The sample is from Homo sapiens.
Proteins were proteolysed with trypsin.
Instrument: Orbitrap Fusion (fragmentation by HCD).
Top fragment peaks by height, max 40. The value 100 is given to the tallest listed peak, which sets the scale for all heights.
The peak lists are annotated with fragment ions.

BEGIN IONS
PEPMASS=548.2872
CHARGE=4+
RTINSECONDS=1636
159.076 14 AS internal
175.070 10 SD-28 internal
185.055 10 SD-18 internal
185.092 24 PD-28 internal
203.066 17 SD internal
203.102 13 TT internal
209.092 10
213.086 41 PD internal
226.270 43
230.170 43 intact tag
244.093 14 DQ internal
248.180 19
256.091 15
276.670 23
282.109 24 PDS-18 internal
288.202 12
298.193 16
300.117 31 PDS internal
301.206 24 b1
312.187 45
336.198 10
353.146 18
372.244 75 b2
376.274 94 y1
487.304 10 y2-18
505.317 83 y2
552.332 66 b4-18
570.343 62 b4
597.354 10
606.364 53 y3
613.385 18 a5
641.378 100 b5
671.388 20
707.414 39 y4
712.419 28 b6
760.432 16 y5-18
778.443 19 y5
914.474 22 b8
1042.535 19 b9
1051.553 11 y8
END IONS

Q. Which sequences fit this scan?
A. (+229.16)-AAPTAASDQPDSAATTEK(+229.16), probability 0.99

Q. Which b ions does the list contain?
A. b1, b2, b4, b5, b6, b8 and b9.